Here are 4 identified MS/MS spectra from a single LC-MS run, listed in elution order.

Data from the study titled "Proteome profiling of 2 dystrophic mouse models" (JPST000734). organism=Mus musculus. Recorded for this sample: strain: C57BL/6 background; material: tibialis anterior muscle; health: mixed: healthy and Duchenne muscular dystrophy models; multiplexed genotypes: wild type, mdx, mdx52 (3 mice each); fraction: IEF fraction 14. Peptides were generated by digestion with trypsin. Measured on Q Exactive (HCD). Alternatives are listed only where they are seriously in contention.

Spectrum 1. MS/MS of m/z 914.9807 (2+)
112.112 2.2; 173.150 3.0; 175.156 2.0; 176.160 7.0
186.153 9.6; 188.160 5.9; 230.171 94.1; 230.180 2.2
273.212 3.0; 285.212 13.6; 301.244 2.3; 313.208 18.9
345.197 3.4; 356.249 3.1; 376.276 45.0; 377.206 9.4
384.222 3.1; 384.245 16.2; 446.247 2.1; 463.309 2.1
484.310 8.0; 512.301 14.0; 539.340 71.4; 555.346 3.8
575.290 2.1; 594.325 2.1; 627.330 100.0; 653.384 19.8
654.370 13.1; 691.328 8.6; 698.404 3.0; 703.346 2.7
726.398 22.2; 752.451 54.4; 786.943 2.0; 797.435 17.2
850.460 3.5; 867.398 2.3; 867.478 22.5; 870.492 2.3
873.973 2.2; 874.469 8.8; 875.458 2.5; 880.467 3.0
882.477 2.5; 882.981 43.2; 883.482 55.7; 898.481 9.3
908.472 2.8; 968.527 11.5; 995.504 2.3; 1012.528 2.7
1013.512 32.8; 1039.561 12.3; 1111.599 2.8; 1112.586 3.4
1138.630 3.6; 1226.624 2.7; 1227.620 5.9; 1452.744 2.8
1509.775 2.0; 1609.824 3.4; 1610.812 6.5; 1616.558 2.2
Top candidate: [+229.1629]-M[+15.9949]AQDVATN[+0.9840]VNYK[+229.1629] (prob. 95%)
Measured neutral mass: 1827.947 Da
Fragment matches:
112.112 2.2 (none); 173.150 3.0 (none); 175.156 2.0 (none); 176.160 7.0 (none)
186.153 9.6 (none); 188.160 5.9 (none); 230.171 94.1 (tag ion); 230.180 2.2 (none)
273.212 3.0 (none); 285.212 13.6 (none); 301.244 2.3 (none); 313.208 18.9 (none)
345.197 3.4 (none); 356.249 3.1 (none); 376.276 45.0 (y1); 377.206 9.4 (b1)
384.222 3.1 (none); 384.245 16.2 (b2-64); 446.247 2.1 (none); 463.309 2.1 (none)
484.310 8.0 (none); 512.301 14.0 (b3-64); 539.340 71.4 (y2); 555.346 3.8 (none)
575.290 2.1 (none); 594.325 2.1 (none); 627.330 100.0 (y9^2); 653.384 19.8 (y3)
654.370 13.1 (none); 691.328 8.6 (b4); 698.404 3.0 (none); 703.346 2.7 (none)
726.398 22.2 (b5-64); 752.451 54.4 (y4); 786.943 2.0 (none); 797.435 17.2 (b6-64)
850.460 3.5 (none); 867.398 2.3 (none); 867.478 22.5 (y5); 870.492 2.3 (none)
873.973 2.2 (none); 874.469 8.8 (none); 875.458 2.5 (none); 880.467 3.0 (none)
882.477 2.5 (none); 882.981 43.2 (p-64^2); 883.482 55.7 (p-64^2 13C); 898.481 9.3 (b7-64)
908.472 2.8 (none); 968.527 11.5 (y6); 995.504 2.3 (none); 1012.528 2.7 (none)
1013.512 32.8 (b8-64); 1039.561 12.3 (y7); 1111.599 2.8 (none); 1112.586 3.4 (b9-64)
1138.630 3.6 (y8); 1226.624 2.7 (b10-64); 1227.620 5.9 (none); 1452.744 2.8 (y11)
1509.775 2.0 (none); 1609.824 3.4 (none); 1610.812 6.5 (none); 1616.558 2.2 (none)

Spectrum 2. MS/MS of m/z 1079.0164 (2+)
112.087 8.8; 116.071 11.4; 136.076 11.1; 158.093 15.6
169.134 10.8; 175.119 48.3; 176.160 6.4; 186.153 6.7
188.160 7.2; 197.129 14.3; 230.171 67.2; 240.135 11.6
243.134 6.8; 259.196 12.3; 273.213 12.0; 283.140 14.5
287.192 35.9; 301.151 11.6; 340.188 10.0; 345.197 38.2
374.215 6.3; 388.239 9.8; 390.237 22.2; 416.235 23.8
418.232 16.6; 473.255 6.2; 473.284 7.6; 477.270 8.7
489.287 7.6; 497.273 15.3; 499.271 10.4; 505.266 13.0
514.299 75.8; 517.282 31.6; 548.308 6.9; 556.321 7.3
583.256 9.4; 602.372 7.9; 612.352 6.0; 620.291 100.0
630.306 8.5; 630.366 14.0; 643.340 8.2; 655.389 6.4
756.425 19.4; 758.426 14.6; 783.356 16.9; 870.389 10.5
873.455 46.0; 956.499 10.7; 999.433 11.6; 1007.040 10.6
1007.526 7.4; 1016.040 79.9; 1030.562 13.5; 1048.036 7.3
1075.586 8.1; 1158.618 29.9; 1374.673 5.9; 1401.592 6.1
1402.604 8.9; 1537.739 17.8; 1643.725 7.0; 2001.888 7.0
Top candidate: [+229.1629]-GMSDYSETTAEIEPVE[+14.0157]R (prob. 90%)
Measured neutral mass: 2156.018 Da
Fragment matches:
112.087 8.8 (Imm-R-17); 116.071 11.4 (none); 136.076 11.1 (Imm-Y); 158.093 15.6 (y1-17)
169.134 10.8 (int PV-28); 175.119 48.3 (y1); 176.160 6.4 (none); 186.153 6.7 (none)
188.160 7.2 (none); 197.129 14.3 (int PV); 230.171 67.2 (tag ion); 240.135 11.6 (none)
243.134 6.8 (int EI); 259.196 12.3 (a1); 273.213 12.0 (none); 283.140 14.5 (none)
287.192 35.9 (b1); 301.151 11.6 (y2-17); 340.188 10.0 (int IEP); 345.197 38.2 (none)
374.215 6.3 (none); 388.239 9.8 (none); 390.237 22.2 (a2); 416.235 23.8 (none)
418.232 16.6 (b2); 473.255 6.2 (none); 473.284 7.6 (none); 477.270 8.7 (a3)
489.287 7.6 (none); 497.273 15.3 (y4-17); 499.271 10.4 (none); 505.266 13.0 (b3)
514.299 75.8 (y4); 517.282 31.6 (none); 548.308 6.9 (none); 556.321 7.3 (none)
583.256 9.4 (none); 602.372 7.9 (none); 612.352 6.0 (none); 620.291 100.0 (b4)
630.306 8.5 (none); 630.366 14.0 (none); 643.340 8.2 (y5); 655.389 6.4 (none)
756.425 19.4 (y6); 758.426 14.6 (none); 783.356 16.9 (b5); 870.389 10.5 (b6)
873.455 46.0 (none); 956.499 10.7 (y8); 999.433 11.6 (b7); 1007.040 10.6 (none)
1007.526 7.4 (none); 1016.040 79.9 (none); 1030.562 13.5 (none); 1048.036 7.3 (none)
1075.586 8.1 (none); 1158.618 29.9 (none); 1374.673 5.9 (y12); 1401.592 6.1 (b11)
1402.604 8.9 (b11 13C); 1537.739 17.8 (y13); 1643.725 7.0 (b13); 2001.888 7.0 (none)

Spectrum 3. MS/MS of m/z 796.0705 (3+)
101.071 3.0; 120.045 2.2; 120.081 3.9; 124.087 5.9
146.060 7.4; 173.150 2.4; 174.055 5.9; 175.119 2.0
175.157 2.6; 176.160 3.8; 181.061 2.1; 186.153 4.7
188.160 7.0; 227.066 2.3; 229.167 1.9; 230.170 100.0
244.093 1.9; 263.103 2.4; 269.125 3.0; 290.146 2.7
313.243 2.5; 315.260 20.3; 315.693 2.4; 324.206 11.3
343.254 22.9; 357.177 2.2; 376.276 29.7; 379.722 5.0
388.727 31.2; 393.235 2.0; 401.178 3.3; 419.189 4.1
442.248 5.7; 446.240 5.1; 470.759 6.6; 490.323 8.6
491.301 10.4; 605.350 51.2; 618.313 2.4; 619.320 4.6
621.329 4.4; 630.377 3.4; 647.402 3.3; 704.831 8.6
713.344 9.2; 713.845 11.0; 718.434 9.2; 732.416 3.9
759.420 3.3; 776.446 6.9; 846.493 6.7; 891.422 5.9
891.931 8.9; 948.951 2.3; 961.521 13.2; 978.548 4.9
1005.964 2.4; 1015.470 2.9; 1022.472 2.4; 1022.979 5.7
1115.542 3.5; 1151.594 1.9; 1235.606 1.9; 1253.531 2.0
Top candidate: [+229.1629]-IFDLQDW[+3.9949]SQEDERDK[+229.1629] (prob. 90%)
Measured neutral mass: 2385.190 Da
Fragment matches:
101.071 3.0 (Imm-Q); 120.045 2.2 (none); 120.081 3.9 (Imm-F); 124.087 5.9 (none)
146.060 7.4 (none); 173.150 2.4 (none); 174.055 5.9 (none); 175.119 2.0 (none)
175.157 2.6 (none); 176.160 3.8 (none); 181.061 2.1 (none); 186.153 4.7 (none)
188.160 7.0 (none); 227.066 2.3 (none); 229.167 1.9 (none); 230.170 100.0 (tag ion)
244.093 1.9 (int QD); 263.103 2.4 (int FD); 269.125 3.0 (none); 290.146 2.7 (none)
313.243 2.5 (none); 315.260 20.3 (a1); 315.693 2.4 (y3-17^2); 324.206 11.3 (y3^2)
343.254 22.9 (b1); 357.177 2.2 (int DLQ); 376.276 29.7 (y1); 379.722 5.0 (y4-18^2)
388.727 31.2 (y4^2); 393.235 2.0 (none); 401.178 3.3 (int DER); 419.189 4.1 (none)
442.248 5.7 (none); 446.240 5.1 (y5^2); 470.759 6.6 (none); 490.323 8.6 (b2)
491.301 10.4 (y2); 605.350 51.2 (b3); 618.313 2.4 (y8^2); 619.320 4.6 (none)
621.329 4.4 (none); 630.377 3.4 (y3-17); 647.402 3.3 (y3); 704.831 8.6 (y9-17^2)
713.344 9.2 (y9^2); 713.845 11.0 (y9^2 13C); 718.434 9.2 (b4); 732.416 3.9 (none)
759.420 3.3 (y4-17); 776.446 6.9 (y4); 846.493 6.7 (b5); 891.422 5.9 (y12^2)
891.931 8.9 (y12^2 13C); 948.951 2.3 (y13^2); 961.521 13.2 (b6); 978.548 4.9 (none)
1005.964 2.4 (b14^2); 1015.470 2.9 (none); 1022.472 2.4 (y14^2); 1022.979 5.7 (y14^2 13C)
1115.542 3.5 (none); 1151.594 1.9 (b7); 1235.606 1.9 (y8); 1253.531 2.0 (none)

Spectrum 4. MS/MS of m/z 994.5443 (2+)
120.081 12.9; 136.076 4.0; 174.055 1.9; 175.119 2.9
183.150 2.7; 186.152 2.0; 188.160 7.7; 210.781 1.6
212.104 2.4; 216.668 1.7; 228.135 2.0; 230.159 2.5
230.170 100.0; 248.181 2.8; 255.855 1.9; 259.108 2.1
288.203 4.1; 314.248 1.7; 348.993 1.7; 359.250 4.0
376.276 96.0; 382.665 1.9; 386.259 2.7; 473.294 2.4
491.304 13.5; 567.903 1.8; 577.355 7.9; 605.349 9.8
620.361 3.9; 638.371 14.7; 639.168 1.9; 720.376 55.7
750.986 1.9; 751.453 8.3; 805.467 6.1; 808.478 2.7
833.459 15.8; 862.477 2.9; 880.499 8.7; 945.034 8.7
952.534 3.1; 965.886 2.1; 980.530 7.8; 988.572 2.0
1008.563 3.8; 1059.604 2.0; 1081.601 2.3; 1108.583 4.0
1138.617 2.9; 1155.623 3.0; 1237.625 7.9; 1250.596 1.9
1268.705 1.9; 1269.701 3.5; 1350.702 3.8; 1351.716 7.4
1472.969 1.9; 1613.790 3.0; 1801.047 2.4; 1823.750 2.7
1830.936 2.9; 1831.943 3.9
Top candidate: [+229.1629]-FK[+100.0160]DIFQEIFDK[+229.1629] (prob. 90%)
Measured neutral mass: 1987.074 Da
Fragment matches:
120.081 12.9 (Imm-F); 136.076 4.0 (none); 174.055 1.9 (none); 175.119 2.9 (none)
183.150 2.7 (none); 186.152 2.0 (none); 188.160 7.7 (none); 210.781 1.6 (none)
212.104 2.4 (none); 216.668 1.7 (none); 228.135 2.0 (none); 230.159 2.5 (none)
230.170 100.0 (tag ion); 248.181 2.8 (none); 255.855 1.9 (none); 259.108 2.1 (none)
288.203 4.1 (none); 314.248 1.7 (none); 348.993 1.7 (none); 359.250 4.0 (y1-17)
376.276 96.0 (y1); 382.665 1.9 (none); 386.259 2.7 (none); 473.294 2.4 (y2-18)
491.304 13.5 (y2); 567.903 1.8 (none); 577.355 7.9 (a2); 605.349 9.8 (b2)
620.361 3.9 (y3-18); 638.371 14.7 (y3); 639.168 1.9 (none); 720.376 55.7 (b3)
750.986 1.9 (none); 751.453 8.3 (y4); 805.467 6.1 (a4); 808.478 2.7 (none)
833.459 15.8 (b4); 862.477 2.9 (none); 880.499 8.7 (y5); 945.034 8.7 (none)
952.534 3.1 (a5); 965.886 2.1 (none); 980.530 7.8 (b5); 988.572 2.0 (none)
1008.563 3.8 (y6); 1059.604 2.0 (none); 1081.601 2.3 (none); 1108.583 4.0 (b6)
1138.617 2.9 (none); 1155.623 3.0 (y7); 1237.625 7.9 (b7); 1250.596 1.9 (none)
1268.705 1.9 (y8); 1269.701 3.5 (none); 1350.702 3.8 (b8); 1351.716 7.4 (none)
1472.969 1.9 (none); 1613.790 3.0 (none); 1801.047 2.4 (none); 1823.750 2.7 (none)
1830.936 2.9 (none); 1831.943 3.9 (none)